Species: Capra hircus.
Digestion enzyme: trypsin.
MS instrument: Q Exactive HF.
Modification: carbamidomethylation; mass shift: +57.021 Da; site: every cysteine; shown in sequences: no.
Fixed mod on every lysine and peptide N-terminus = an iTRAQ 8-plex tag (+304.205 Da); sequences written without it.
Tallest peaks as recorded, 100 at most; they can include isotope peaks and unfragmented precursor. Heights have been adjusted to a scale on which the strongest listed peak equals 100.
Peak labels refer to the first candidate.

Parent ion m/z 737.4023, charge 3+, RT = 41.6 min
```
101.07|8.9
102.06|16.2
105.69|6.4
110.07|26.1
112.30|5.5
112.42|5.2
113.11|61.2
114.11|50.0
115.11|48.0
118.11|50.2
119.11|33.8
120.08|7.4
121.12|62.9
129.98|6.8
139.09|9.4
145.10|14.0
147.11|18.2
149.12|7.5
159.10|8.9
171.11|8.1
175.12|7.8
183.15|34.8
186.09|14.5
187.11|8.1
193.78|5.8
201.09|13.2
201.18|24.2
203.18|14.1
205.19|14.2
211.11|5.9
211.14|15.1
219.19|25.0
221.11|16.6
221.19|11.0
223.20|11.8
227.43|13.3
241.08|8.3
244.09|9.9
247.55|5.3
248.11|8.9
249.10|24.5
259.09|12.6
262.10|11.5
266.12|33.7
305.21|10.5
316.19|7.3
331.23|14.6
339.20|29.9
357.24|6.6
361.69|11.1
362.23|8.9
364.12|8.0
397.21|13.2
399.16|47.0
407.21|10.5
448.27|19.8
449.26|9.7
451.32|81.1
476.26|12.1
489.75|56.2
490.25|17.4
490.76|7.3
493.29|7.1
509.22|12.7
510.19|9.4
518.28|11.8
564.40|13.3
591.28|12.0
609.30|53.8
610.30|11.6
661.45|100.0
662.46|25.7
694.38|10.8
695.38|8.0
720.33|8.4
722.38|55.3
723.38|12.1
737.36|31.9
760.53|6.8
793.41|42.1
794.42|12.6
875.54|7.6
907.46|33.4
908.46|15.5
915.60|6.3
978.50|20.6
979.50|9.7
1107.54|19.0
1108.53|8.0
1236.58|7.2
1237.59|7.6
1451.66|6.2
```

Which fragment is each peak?
imm E at 102.06, reporter ion at 113.11, reporter ion at 114.11, reporter ion at 115.11, reporter ion at 118.11, reporter ion at 119.11, reporter ion at 121.12, whole tag at 305.21, y3++ at 331.23, b1 at 362.23, b2 at 449.26, y1 at 451.32, y2 at 564.40, b3-H2O at 591.28, b3 at 609.30, b3 13C at 610.30, y3 at 661.45, y3 13C at 662.46, a4 at 694.38, a4 13C at 695.38, b4 at 722.38, b4 13C at 723.38, y4 at 760.53, b5 at 793.41, y5 at 875.54, b6 at 907.46, b7 at 978.50, b7 13C at 979.50, b8 at 1107.54, b9 at 1236.58, b9 13C at 1237.59

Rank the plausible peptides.
GSCIANAEEVDVPIK, secure